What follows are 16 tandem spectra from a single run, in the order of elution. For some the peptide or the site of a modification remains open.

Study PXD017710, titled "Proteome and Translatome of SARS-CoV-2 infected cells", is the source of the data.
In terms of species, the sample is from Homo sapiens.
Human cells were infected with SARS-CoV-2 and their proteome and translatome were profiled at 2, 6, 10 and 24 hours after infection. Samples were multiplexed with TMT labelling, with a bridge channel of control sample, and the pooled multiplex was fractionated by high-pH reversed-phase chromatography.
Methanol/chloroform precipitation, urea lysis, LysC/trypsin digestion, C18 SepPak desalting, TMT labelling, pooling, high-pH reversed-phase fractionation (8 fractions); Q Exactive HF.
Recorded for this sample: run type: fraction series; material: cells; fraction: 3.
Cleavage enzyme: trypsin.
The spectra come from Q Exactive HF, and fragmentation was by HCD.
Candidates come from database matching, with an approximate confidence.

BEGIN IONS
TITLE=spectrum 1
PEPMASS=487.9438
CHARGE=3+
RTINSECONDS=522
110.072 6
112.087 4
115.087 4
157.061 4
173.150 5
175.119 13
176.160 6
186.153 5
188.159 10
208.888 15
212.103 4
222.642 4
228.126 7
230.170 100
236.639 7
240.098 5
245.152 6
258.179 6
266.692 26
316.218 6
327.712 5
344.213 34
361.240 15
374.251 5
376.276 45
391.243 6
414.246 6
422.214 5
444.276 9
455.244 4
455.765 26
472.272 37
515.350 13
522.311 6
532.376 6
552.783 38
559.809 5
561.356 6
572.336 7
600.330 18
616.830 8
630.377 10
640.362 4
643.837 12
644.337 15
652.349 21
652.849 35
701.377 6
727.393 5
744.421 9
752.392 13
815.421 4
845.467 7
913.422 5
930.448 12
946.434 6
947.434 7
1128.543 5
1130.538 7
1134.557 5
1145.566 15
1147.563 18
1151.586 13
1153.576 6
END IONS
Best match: [TMT6plex]-NQQTNDRK[TMT6plex]
Probability correct: 99%
Molecular formula: C54[13C]8H106N18[15N]2O20
Explained intensity: 47%
Backbone bonds with an ion: 7 of 7
Assignments: 112.087 is immonium R-NH3 | 230.170 is tag ion | 258.179 is y2-NH3++ | 266.692 is y2++ | 316.218 is a1+ | 344.213 is b1+ | 376.276 is y1+ | 444.276 is a2+ | 455.244 is b2-NH3+ | 472.272 is b2+ | 515.350 is y2-NH3+ | 532.376 is y2+ | 559.809 is y7++ | 572.336 is a3+ | 600.330 is b3+ | 630.377 is y3-NH3+ | 701.377 is b4+ | 744.421 is y4-NH3+ | 815.421 is b5+ | 845.467 is y5-NH3+ | 913.422 is b6-NH3+ | 930.448 is b6+

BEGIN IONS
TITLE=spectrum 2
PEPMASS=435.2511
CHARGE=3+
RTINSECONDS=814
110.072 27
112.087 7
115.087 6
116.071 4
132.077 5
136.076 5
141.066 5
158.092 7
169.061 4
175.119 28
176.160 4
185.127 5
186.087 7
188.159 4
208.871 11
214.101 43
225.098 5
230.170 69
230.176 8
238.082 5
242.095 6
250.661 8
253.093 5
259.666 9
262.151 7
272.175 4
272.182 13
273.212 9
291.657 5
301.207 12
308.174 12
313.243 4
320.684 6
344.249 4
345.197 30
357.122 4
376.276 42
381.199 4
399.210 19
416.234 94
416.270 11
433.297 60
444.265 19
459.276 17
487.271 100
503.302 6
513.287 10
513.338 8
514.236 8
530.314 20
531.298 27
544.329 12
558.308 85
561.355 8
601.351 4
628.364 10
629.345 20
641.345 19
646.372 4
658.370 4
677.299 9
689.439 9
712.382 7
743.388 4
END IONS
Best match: [TMT6plex]-ADAAANQGK[TMT6plex]
Probability correct: 99%
Molecular formula: C49[13C]8H96N14[15N]2O18
Explained intensity: 56%
Backbone bonds with an ion: 8 of 8
Assignments: 158.092 is int(AN-CO) | 186.087 is int(AN) | 230.170 is tag ion | 273.212 is a1+ | 301.207 is b1+ | 376.276 is y1+ | 416.234 is b2+ | 416.270 is y2-NH3+ | 433.297 is y2+ | 459.276 is a3+ | 487.271 is b3+ | 530.314 is a4+ | 544.329 is y3-NH3+ | 558.308 is b4+ | 561.355 is y3+ | 601.351 is a5+ | 629.345 is b5+ | 658.370 is y4-NH3+ | 743.388 is b6+

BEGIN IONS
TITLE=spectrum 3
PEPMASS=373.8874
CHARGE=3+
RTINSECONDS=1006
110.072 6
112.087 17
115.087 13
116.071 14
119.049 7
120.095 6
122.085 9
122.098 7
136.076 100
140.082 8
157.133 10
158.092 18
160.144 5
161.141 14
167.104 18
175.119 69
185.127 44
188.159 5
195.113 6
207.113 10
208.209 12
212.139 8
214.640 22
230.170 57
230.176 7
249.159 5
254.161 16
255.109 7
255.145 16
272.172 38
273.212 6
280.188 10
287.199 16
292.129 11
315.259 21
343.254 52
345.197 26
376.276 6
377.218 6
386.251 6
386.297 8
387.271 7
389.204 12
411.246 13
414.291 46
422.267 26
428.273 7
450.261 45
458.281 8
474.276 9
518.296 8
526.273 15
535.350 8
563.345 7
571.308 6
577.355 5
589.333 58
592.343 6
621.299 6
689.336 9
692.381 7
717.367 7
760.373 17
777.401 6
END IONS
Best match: [TMT6plex]-IAYDRPR
Probability correct: 99%
Molecular formula: C47[13C]4H83N14[15N]O13
Explained intensity: 53%
Backbone bonds with an ion: 6 of 6
Assignments: 112.087 is immonium R-NH3 | 136.076 is immonium Y | 158.092 is y1-NH3+ | 175.119 is y1+ | 214.640 is y3++ | 230.170 is tag ion | 254.161 is y2-H2O+ | 255.145 is y2-NH3+ | 272.172 is y2+ | 315.259 is a1+ | 343.254 is b1+ | 386.297 is a2+ | 389.204 is y6++ | 411.246 is y3-NH3+ | 414.291 is b2+ | 428.273 is y3+ | 526.273 is y4-NH3+ | 577.355 is b3+ | 689.336 is y5-NH3+ | 692.381 is b4+ | 760.373 is y6-NH3+ | 777.401 is y6+

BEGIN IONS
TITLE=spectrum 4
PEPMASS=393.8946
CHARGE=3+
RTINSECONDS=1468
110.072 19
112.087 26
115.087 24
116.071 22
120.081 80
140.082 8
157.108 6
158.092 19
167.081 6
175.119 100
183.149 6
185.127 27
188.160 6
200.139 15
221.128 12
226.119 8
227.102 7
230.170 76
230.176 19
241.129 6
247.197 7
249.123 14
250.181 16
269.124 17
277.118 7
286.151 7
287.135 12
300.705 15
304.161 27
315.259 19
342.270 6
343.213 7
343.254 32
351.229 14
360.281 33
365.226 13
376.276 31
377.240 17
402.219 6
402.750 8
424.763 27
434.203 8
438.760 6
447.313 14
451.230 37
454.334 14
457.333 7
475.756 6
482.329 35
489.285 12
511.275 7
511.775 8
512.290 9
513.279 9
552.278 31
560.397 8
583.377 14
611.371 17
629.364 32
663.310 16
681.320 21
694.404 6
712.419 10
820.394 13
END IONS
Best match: [TMT6plex]-LRETFER
Probability correct: 99%
Molecular formula: C49[13C]4H87N14[15N]O15
Explained intensity: 57%
Backbone bonds with an ion: 6 of 6
Assignments: 112.087 is immonium R-NH3 | 120.081 is immonium F | 157.108 is y1-H2O+ | 158.092 is y1-NH3+ | 175.119 is y1+ | 221.128 is int(TF-CO) | 226.119 is y3++ | 230.170 is tag ion | 249.123 is int(TF) | 250.181 is b2++ | 277.118 is int(FE) | 286.151 is y2-H2O+ | 287.135 is y2-NH3+ | 304.161 is y2+ | 315.259 is a1+ | 343.254 is b1+ | 365.226 is b4++ | 434.203 is y3-NH3+ | 438.760 is b5++ | 451.230 is y3+ | 482.329 is b2-NH3+ | 552.278 is y4+ | 611.371 is b3-NH3+ | 663.310 is y5-H2O+ | 681.320 is y5+ | 712.419 is b4-NH3+ | 820.394 is y6-NH3+

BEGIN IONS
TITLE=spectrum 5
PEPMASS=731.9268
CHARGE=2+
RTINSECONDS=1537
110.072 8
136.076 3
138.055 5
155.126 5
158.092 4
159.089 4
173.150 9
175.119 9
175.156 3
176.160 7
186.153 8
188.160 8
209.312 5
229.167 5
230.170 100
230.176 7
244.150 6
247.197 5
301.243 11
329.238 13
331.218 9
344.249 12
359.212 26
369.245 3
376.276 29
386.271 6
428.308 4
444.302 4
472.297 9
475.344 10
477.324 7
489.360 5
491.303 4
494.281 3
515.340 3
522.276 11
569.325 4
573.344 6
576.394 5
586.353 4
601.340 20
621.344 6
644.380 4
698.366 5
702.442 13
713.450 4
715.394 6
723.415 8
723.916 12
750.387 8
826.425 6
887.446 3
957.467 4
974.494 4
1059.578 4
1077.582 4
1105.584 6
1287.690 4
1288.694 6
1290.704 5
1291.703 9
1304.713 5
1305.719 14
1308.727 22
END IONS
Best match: [TMT6plex]-RAEEQMLK[TMT6plex]
Probability correct: 99%
Molecular formula: C57[13C]8H113N15[15N]2O18S
Explained intensity: 35%
Backbone bonds with an ion: 5 of 7
Assignments: 230.170 is tag ion | 376.276 is y1+ | 386.271 is b1+ | 489.360 is y2+ | 569.325 is b3-NH3+ | 586.353 is b3+ | 698.366 is b4-NH3+ | 715.394 is b4+ | 723.415 is precursor-NH3++ | 723.916 is precursor-NH3++ M+1 | 826.425 is b5-NH3+ | 957.467 is b6-NH3+ | 974.494 is b6+ | 1059.578 is y7-H2O+ | 1077.582 is y7+

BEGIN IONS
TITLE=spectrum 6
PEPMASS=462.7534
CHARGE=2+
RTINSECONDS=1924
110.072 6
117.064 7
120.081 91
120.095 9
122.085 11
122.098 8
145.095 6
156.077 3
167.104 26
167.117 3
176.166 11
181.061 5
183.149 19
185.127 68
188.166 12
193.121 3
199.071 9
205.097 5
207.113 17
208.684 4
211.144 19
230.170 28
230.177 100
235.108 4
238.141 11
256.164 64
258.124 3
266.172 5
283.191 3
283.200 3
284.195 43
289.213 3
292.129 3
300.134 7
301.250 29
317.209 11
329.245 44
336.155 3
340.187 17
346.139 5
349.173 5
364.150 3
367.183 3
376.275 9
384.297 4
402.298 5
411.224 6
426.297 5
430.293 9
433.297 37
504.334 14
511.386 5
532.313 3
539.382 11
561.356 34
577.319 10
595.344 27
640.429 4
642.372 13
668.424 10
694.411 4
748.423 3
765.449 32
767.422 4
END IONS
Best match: [Acetyl]-SSFGAGK[TMT6plex]
Probability correct: 99%
Molecular formula: C38[13C]4H66N9[15N]O13
Explained intensity: 24%
Backbone bonds with an ion: 4 of 6
Assignments: 120.081 is immonium F | 199.071 is b2-H2O+ | 230.170 is tag ion | 292.129 is int(SFG) | 336.155 is a3+ | 346.139 is b3-H2O+ | 364.150 is b3+ | 376.275 is y1+ | 433.297 is y2+ | 504.334 is y3+ | 561.356 is y4+

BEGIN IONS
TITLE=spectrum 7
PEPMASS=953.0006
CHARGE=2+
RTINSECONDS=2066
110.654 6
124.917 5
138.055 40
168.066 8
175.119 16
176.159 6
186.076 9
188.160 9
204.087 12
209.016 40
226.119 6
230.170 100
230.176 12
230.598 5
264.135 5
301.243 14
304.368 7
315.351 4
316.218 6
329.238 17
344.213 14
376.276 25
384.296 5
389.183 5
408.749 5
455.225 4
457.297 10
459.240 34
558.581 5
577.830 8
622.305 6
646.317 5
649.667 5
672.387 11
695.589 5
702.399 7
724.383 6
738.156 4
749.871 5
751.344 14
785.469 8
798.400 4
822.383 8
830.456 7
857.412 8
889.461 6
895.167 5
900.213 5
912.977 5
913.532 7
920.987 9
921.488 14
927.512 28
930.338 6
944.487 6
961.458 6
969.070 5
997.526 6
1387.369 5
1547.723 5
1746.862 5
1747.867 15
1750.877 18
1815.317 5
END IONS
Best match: [TMT6plex]-NDYEARPQYYK[TMT6plex]
Probability correct: 99%
Molecular formula: C81[13C]8H131N19[15N]2O25
Explained intensity: 39%
Backbone bonds with an ion: 9 of 10
Assignments: 230.170 is tag ion | 316.218 is a1+ | 344.213 is b1+ | 376.276 is y1+ | 389.183 is int(PQY) | 459.240 is b2+ | 577.830 is y7++ | 622.305 is b3+ | 702.399 is y3+ | 751.344 is b4+ | 822.383 is b5+ | 830.456 is y4+ | 927.512 is y5+ | 944.487 is precursor-NH3++ | 961.458 is b6-NH3+

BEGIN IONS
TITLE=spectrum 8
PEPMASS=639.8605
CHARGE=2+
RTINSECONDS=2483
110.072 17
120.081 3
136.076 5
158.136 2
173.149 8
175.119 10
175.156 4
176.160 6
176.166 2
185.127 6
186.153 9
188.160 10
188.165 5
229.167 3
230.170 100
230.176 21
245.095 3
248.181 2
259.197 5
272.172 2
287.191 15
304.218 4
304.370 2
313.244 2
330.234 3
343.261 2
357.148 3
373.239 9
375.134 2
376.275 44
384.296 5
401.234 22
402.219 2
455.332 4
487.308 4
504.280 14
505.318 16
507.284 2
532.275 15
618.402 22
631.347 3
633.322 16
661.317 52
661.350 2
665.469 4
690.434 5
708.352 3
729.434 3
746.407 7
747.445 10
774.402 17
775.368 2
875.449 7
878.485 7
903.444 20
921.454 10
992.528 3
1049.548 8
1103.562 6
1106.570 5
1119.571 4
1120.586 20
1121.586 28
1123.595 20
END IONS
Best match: [TMT6plex]-GNMELEK[TMT6plex]
Probability correct: 99%
Molecular formula: C49[13C]8H97N11[15N]2O17S
Explained intensity: 61%
Backbone bonds with an ion: 6 of 6
Assignments: 230.170 is tag ion | 259.197 is a1+ | 287.191 is b1+ | 373.239 is a2+ | 375.134 is int(NME) | 376.275 is y1+ | 401.234 is b2+ | 487.308 is y2-H2O+ | 504.280 is a3+ | 505.318 is y2+ | 532.275 is b3+ | 618.402 is y3+ | 631.347 is precursor-NH3++ | 633.322 is a4+ | 661.317 is b4+ | 729.434 is y4-H2O+ | 746.407 is a5+ | 747.445 is y4+ | 774.402 is b5+ | 875.449 is a6+ | 878.485 is y5+ | 903.444 is b6+ | 992.528 is y6+

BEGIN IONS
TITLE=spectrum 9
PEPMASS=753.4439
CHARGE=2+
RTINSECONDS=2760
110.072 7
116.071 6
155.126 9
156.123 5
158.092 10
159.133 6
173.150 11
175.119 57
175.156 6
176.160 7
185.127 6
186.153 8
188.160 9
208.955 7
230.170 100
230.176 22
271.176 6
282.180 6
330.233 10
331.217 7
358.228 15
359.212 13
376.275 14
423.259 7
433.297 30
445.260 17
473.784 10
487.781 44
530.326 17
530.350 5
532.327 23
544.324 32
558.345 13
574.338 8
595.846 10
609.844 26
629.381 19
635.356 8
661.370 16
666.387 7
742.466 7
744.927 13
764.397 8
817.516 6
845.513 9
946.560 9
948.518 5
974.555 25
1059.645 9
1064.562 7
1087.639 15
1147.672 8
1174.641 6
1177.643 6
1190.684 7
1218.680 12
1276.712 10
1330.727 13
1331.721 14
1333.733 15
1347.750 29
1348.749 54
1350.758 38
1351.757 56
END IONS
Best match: [TMT6plex]-EK[TMT6plex]EELMLR
Probability correct: 99%
Molecular formula: C60[13C]8H118N14[15N]2O19S
Explained intensity: 45%
Backbone bonds with an ion: 6 of 7
Assignments: 158.092 is y1-NH3+ | 175.119 is y1+ | 230.170 is tag ion | 271.176 is y2-NH3+ | 331.217 is a1+ | 359.212 is b1+ | 487.781 is b4++ | 532.327 is y4+ | 544.324 is b5++ | 574.338 is y7++ | 609.844 is b6++ | 661.370 is y5+ | 666.387 is b7++ | 744.927 is precursor-NH3++ | 817.516 is a3+ | 845.513 is b3+ | 946.560 is a4+ | 974.555 is b4+ | 1059.645 is a5+ | 1087.639 is b5+ | 1147.672 is y7+ | 1190.684 is a6+ | 1218.680 is b6+

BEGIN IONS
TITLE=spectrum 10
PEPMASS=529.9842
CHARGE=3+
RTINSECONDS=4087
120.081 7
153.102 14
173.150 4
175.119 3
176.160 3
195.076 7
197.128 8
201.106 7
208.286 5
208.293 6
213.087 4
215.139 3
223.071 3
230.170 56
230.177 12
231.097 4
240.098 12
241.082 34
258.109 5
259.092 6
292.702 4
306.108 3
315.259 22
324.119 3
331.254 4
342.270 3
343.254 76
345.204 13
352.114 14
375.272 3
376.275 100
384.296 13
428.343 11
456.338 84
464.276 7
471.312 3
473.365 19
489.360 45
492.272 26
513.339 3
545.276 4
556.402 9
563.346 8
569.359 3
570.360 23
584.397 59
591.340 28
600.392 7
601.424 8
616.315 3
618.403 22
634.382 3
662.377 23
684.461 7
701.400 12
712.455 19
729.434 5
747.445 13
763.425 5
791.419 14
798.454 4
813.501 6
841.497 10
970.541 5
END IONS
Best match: [TMT6plex]-LLQQEEEIK[TMT6plex]
Probability correct: 99%
Molecular formula: C65[13C]8H124N14[15N]2O22
Explained intensity: 64%
Backbone bonds with an ion: 8 of 8
Assignments: 230.170 is tag ion | 231.097 is int(EE-CO) | 240.098 is int(QE-H2O) | 241.082 is int(EE-H2O) | 258.109 is int(QE) | 259.092 is int(EE) | 315.259 is a1+ | 343.254 is b1+ | 376.275 is y1+ | 428.343 is a2+ | 456.338 is b2+ | 489.360 is y2+ | 556.402 is a3+ | 584.397 is b3+ | 600.392 is y3-H2O+ | 618.403 is y3+ | 684.461 is a4+ | 712.455 is b4+ | 729.434 is y4-H2O+ | 747.445 is y4+ | 813.501 is a5+ | 841.497 is b5+ | 970.541 is b6+

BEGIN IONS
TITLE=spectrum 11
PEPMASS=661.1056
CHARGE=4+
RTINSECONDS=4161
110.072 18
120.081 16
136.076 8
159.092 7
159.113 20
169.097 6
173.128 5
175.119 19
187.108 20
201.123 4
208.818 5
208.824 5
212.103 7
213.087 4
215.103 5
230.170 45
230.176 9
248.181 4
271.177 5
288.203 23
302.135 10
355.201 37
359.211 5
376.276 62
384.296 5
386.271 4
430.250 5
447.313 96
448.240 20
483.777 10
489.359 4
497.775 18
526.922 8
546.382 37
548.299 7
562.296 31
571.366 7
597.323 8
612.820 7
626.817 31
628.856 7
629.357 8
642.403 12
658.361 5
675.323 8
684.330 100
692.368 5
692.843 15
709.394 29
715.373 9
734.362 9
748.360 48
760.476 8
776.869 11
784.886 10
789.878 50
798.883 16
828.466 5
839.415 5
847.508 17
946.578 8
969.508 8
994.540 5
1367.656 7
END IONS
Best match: [TMT6plex]-RAHDWVEEDQTVVSVDVAK[TMT6plex]
Probability correct: 99%
Molecular formula: C110[13C]8H187N29[15N]2O37
Explained intensity: 74%
Backbone bonds with an ion: 15 of 18
Assignments: 110.072 is immonium H | 159.092 is immonium W | 159.113 is int(VS-CO) | 169.097 is int(VS-H2O) | 173.128 is int(TV-CO) | 187.108 is int(VS) | 201.123 is int(TV) | 215.103 is int(VD) | 230.170 is tag ion | 302.135 is int(SVD) | 355.201 is b4++ | 376.276 is y1+ | 386.271 is b1+ | 447.313 is y2+ | 448.240 is b5++ | 497.775 is b6++ | 546.382 is y3+ | 562.296 is b7++ | 626.817 is b8++ | 675.323 is b9-H2O++ | 684.330 is b9++ | 692.368 is b4-NH3+ | 709.394 is b4+ | 748.360 is b10++ | 760.476 is y5+ | 789.878 is b11-H2O++ | 798.883 is b11++ | 839.415 is b12-H2O++ | 847.508 is y6+ | 946.578 is y7+ | 994.540 is b6+ | 1367.656 is b9+

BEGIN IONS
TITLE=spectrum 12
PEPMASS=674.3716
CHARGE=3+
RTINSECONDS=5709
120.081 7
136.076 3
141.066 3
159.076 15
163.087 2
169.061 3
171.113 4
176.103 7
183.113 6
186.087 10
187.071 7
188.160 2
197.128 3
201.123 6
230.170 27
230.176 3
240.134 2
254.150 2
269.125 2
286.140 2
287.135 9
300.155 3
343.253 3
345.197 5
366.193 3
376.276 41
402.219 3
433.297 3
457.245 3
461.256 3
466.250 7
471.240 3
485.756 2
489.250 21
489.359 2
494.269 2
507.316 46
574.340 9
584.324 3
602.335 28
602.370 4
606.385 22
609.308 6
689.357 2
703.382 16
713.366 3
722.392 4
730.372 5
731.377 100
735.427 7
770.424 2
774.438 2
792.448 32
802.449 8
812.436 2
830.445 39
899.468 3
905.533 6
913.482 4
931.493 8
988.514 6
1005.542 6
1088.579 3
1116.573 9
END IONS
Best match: [TMT6plex]-DGSLEVTGQLGEVMK[TMT6plex]
Probability correct: 99%
Molecular formula: C81[13C]8H151N19[15N]2O29S
Explained intensity: 85%
Backbone bonds with an ion: 14 of 14
Assignments: 141.066 is int(TG-H2O) | 159.076 is int(TG) | 169.061 is int(GE-H2O) | 171.113 is int(LG) | 183.113 is int(SL-H2O) | 186.087 is int(GQ) | 187.071 is int(GE) | 201.123 is int(SL) | 230.170 is tag ion | 269.125 is int(TGQ-H2O) | 286.140 is int(GEV) | 287.135 is int(TGQ) | 300.155 is int(LGE) | 345.197 is b1+ | 376.276 is y1+ | 402.219 is b2+ | 461.256 is a3+ | 471.240 is b3-H2O+ | 489.250 is b3+ | 507.316 is y2+ | 574.340 is a4+ | 584.324 is b4-H2O+ | 602.335 is b4+ | 606.385 is y3+ | 703.382 is a5+ | 713.366 is b5-H2O+ | 731.377 is b5+ | 735.427 is y4+ | 774.438 is y5-H2O+ | 792.448 is y5+ | 802.449 is a6+ | 812.436 is b6-H2O+ | 830.445 is b6+ | 905.533 is y6+ | 913.482 is b7-H2O+ | 931.493 is b7+ | 988.514 is b8+ | 1088.579 is a9+ | 1116.573 is b9+

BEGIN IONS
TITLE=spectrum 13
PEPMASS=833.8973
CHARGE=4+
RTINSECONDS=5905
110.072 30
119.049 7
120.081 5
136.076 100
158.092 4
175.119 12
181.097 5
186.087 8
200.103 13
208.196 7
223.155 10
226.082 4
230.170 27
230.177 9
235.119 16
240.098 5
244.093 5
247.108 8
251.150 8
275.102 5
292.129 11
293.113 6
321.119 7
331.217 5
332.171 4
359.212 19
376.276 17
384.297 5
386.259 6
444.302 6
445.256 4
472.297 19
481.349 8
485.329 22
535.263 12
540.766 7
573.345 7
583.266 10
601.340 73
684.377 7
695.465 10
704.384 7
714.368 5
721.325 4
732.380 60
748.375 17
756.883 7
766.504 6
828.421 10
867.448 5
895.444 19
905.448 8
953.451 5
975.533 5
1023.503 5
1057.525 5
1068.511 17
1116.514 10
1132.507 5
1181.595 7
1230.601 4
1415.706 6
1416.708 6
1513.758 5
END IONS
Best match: [TMT6plex]-EIEMYQGAAQYENPPHIYALADNM[Oxidation]YR
Probability correct: 60%
Competing matches: [TMT6plex]-EIEMYQGAAQYENPPH[Oxidation]IYALADNMYR, probability 20%; [TMT6plex]-EIEMYQGAAQYENP[Oxidation]PHIYALADNMYR, probability 5%; [TMT6plex]-EIEMYQGAAQYENPP[Oxidation]HIYALADNMYR, probability 5%
Assignments, assuming the first: 110.072 is immonium H | 136.076 is immonium Y | 158.092 is y1-NH3+ | 175.119 is y1+ | 186.087 is int(QG) | 200.103 is int(AQ) | 223.155 is int(HI-CO) | 226.082 is int(EN-H2O) | 230.170 is tag ion | 235.119 is int(PH) | 244.093 is int(EN) | 251.150 is int(HI) | 275.102 is int(YE-H2O) | 292.129 is int(YQ) | 293.113 is int(YE) | 331.217 is a1+ | 332.171 is int(PPH) | 359.212 is b1+ | 444.302 is a2+ | 445.256 is int(PPHI) | 472.297 is b2+ | 535.263 is y4-CH4SO+ | 573.345 is a3+ | 601.340 is b3+ | 704.384 is a4+ | 714.368 is b4-H2O+ | 721.325 is y6-CH4SO+ | 732.380 is b4+ | 867.448 is a5+ | 895.444 is b5+ | 905.448 is y8-CH4SO+ | 1023.503 is b6+ | 1068.511 is y9-CH4SO+ | 1132.507 is y9+ | 1181.595 is y10-CH4SO+ | 1415.706 is y12-CH4SO+ | 1416.708 is y12-CH4SO+ M+1

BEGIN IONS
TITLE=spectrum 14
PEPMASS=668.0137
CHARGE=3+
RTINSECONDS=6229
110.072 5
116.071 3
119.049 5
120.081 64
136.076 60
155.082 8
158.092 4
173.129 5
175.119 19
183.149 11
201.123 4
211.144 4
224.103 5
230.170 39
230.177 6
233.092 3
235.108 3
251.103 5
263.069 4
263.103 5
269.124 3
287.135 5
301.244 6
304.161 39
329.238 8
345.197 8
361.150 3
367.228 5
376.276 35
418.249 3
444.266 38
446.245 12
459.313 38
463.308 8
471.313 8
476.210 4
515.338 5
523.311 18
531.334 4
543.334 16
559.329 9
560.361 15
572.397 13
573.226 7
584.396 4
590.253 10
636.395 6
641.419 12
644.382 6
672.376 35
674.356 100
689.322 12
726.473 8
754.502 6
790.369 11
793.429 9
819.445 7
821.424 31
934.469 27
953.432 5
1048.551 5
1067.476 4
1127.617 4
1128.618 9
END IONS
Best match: [TMT6plex]-VDVEFDYDGPLM[Oxidation]K[TMT6plex]
Probability correct: 99%
Molecular formula: C85[13C]8H142N16[15N]2O28S
Explained intensity: 49%
Backbone bonds with an ion: 10 of 12
Assignments: 120.081 is immonium F | 136.076 is immonium Y | 230.170 is tag ion | 301.244 is a1+ | 329.238 is b1+ | 367.228 is y4++ | 376.276 is y1+ | 444.266 is b2+ | 459.313 is y2-CH4SO+ | 515.338 is a3+ | 523.311 is y2+ | 543.334 is b3+ | 572.397 is y3-CH4SO+ | 636.395 is y3+ | 644.382 is a4+ | 672.376 is b4+ | 726.473 is y5-CH4SO+ | 819.445 is b5+ | 934.469 is b6+

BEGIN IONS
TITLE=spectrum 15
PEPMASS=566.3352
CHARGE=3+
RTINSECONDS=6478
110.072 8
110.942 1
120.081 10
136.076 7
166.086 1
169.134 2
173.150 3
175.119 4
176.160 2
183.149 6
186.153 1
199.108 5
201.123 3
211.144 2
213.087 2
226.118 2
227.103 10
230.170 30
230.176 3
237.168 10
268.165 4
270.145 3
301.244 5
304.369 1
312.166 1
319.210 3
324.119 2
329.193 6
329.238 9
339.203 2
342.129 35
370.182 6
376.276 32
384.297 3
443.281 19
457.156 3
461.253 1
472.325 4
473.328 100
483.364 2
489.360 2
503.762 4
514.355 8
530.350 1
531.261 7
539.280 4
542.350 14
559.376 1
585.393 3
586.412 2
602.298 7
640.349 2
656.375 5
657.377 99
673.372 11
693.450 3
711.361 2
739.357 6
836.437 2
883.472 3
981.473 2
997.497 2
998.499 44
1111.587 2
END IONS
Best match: [TMT6plex]-VNVDPEDLIPK[TMT6plex]
Probability correct: 99%
Molecular formula: C71[13C]8H131N15[15N]2O23
Explained intensity: 75%
Backbone bonds with an ion: 9 of 10
Assignments: 183.149 is int(IP-CO) | 199.108 is int(PE-CO) | 211.144 is int(IP) | 213.087 is int(DP) | 227.103 is int(PE) | 230.170 is tag ion | 237.168 is y2++ | 301.244 is a1+ | 324.119 is int(DPE-H2O) | 329.238 is b1+ | 342.129 is int(DPE) | 376.276 is y1+ | 443.281 is b2+ | 457.156 is int(DPED) | 473.328 is y2+ | 514.355 is a3+ | 542.350 is b3+ | 586.412 is y3+ | 640.349 is b4-NH3+ | 657.377 is b4+ | 883.472 is b6+ | 981.473 is b7-NH3+ | 998.499 is b7+ | 1111.587 is b8+

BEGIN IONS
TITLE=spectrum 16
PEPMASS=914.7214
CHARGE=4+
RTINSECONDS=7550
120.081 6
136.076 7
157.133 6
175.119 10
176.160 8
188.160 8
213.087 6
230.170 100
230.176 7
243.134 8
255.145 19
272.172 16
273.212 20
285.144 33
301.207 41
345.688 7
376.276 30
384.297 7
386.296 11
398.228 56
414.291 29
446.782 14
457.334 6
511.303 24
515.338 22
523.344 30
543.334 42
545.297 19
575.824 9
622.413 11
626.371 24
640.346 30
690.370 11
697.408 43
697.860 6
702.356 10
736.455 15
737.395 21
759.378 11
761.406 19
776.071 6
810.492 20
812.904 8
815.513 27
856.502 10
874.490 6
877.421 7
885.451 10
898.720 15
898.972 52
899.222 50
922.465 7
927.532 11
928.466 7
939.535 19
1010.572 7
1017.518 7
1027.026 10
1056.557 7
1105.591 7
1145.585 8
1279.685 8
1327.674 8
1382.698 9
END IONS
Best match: [TMT6plex]-ALEM[Oxidation]AIEAGAEDVK[TMT6plex]ETEDEEERNVFK[TMT6plex]
Probability correct: 99%
Molecular formula: C148[13C]12H258N35[15N]3O56S
Explained intensity: 69%
Backbone bonds with an ion: 18 of 25
Assignments: 120.081 is immonium F | 230.170 is tag ion | 273.212 is a1+ | 301.207 is b1+ | 376.276 is y1+ | 386.296 is a2+ | 414.291 is b2+ | 446.782 is y5++ | 511.303 is y6++ | 515.338 is a3+ | 523.344 is y2+ | 543.334 is b3+ | 575.824 is y7++ | 622.413 is y3+ | 626.371 is b4-CH4SO+ | 640.346 is y8++ | 690.370 is b4+ | 697.408 is b5-CH4SO+ | 697.860 is y9++ | 736.455 is y4+ | 737.395 is y14+++ | 761.406 is b5+ | 810.492 is b6-CH4SO+ | 812.904 is y11++ | 874.490 is b6+ | 877.421 is y12++ | 898.720 is precursor-CH4SO++++ | 898.972 is precursor-CH4SO++++ M+1 | 899.222 is precursor-CH4SO++++ M+2 | 939.535 is b7-CH4SO+ | 1010.572 is b8-CH4SO+ | 1056.557 is b8-H2O+ | 1105.591 is y14++ | 1279.685 is y8+ | 1382.698 is y20-H2O++